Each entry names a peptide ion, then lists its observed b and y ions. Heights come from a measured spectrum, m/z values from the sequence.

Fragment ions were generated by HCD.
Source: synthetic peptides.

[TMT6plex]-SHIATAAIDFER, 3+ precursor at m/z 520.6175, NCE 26
175.119 = 25 y1+
227.634 = 10 b2++
284.176 = 47 b3++
317.202 = 3 b1+
319.695 = 71 b4++
370.219 = 38 b5++
405.737 = 44 b6++
441.256 = 48 b7++
451.230 = 21 y3+
454.261 = 100 b2+
461.735 = 3 y8++
497.798 = 7 b8++
555.311 = 14 b9++
566.257 = 42 y4+
567.345 = 15 b3+
638.382 = 14 b4+
679.341 = 42 y5+
739.430 = 5 b5+
750.378 = 54 y6+
821.415 = 35 y7+
881.504 = 3 b7+
922.463 = 46 y8+
993.500 = 19 y9+

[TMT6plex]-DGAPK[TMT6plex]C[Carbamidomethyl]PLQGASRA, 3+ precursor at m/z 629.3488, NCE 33
246.156 = 5 y2+
333.188 = 5 y3+
345.197 = 65 b1+
400.225 = 2 y8++
402.219 = 16 b2+
404.225 = 4 y4+
461.247 = 25 y5+
464.287 = 51 b5++
473.256 = 56 b3+
544.302 = 100 b6++
570.308 = 4 b4+
589.305 = 21 y6+
592.829 = 8 b7++
649.371 = 52 b8++
658.869 = 4 y10++
702.389 = 5 y7+
707.395 = 51 y11++
713.400 = 33 b9++
741.911 = 17 b10++
742.914 = 12 y12++
771.425 = 59 y13++
777.429 = 14 b11++
799.442 = 35 y8+
820.945 = 15 b12++
959.473 = 11 y9+

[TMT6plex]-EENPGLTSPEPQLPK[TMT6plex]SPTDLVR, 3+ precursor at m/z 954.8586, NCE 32
175.119 = 50 y1+
359.213 = 33 b1+
387.271 = 83 y3+
488.255 = 50 b2+
602.298 = 100 b3+
621.374 = 50 y9++
700.399 = 17 y6+
756.373 = 33 b5+
787.431 = 17 y7+
790.472 = 100 y12++
869.457 = 50 b6+
903.520 = 17 y14++
947.036 = 17 y15++
970.504 = 33 b7+
1057.536 = 50 b8+
1241.741 = 50 y9+
1283.632 = 50 b10+

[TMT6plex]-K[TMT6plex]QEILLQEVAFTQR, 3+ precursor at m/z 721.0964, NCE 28
422.768 = 25 b3++
479.310 = 50 b4++
535.852 = 75 b5++
592.394 = 50 b6++
656.424 = 50 b7++
720.945 = 100 b8++
770.479 = 25 b9++

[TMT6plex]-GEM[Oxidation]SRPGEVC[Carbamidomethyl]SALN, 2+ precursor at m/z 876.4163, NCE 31
133.061 = 9 y1+
246.145 = 11 y2+
287.192 = 4 b1+
404.214 = 2 y4+
416.234 = 17 b2+
545.263 = 15 b8++
563.270 = 2 b3+
564.245 = 4 y5+
594.798 = 4 b9++
650.302 = 2 b4+
663.313 = 2 y6+
674.813 = 9 b10++
718.329 = 17 b11++
753.848 = 77 b12++
806.403 = 11 b5+
810.390 = 100 b13++
946.430 = 9 y9+
1102.531 = 4 y10+
1189.563 = 4 y11+